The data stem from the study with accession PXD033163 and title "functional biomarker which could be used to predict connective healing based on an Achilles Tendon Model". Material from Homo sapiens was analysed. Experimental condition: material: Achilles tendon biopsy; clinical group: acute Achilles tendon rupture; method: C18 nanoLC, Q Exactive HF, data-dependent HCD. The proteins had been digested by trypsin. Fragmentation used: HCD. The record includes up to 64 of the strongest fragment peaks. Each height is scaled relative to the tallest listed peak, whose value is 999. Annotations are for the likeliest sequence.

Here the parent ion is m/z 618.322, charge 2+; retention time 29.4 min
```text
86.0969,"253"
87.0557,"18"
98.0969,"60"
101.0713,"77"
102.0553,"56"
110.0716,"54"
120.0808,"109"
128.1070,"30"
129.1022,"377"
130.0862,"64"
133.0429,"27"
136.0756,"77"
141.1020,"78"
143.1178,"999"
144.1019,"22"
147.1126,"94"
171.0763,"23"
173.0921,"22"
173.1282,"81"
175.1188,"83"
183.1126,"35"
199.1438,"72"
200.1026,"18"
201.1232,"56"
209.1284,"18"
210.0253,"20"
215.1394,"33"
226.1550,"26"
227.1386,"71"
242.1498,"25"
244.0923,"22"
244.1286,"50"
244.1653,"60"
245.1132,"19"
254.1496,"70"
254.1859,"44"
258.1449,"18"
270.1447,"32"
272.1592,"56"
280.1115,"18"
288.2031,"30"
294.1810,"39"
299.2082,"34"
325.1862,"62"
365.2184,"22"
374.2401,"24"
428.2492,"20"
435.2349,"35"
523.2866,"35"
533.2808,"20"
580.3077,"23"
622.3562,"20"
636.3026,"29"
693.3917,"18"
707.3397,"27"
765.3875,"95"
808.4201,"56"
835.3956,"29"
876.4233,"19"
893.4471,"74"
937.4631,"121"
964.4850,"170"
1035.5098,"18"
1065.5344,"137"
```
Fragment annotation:
| m/z | ion |
|---|---|
| 143.12 | a(1) |
| 86.10 | imm L/I |
| 964.49 | y(8) |
| 1065.53 | y(9) |
| 765.39 | y(6) |
| 175.12 | y(1) |
| 101.07 | imm Q |
| 136.08 | imm Y |
| 893.45 | y(7) |
| 254.15 | b(2)-H2O |
| 325.19 | b(3)-H2O |
| 244.17 | a(2) |
| 272.16 | b(2) |
| 102.06 | imm E |
| 288.20 | y(2) |
| 580.31 | y(4) |
| 173.09 | TA internal |
| 876.42 | y(7)-NH3 |
| 200.10 | AQ internal |
Top hit: (+57.02)-ITAQGQYELR 0.85
Elemental formula: C53H86N16O18; Calculated mass: 1234.6306 Da; Intensity explained: 53%; Protein match: Tenascin (TNC, P24821); Organism: Homo sapiens; Neutral mass: 1234.629 Da; Residues the ladder does not order: G5-Q6, Y7-E8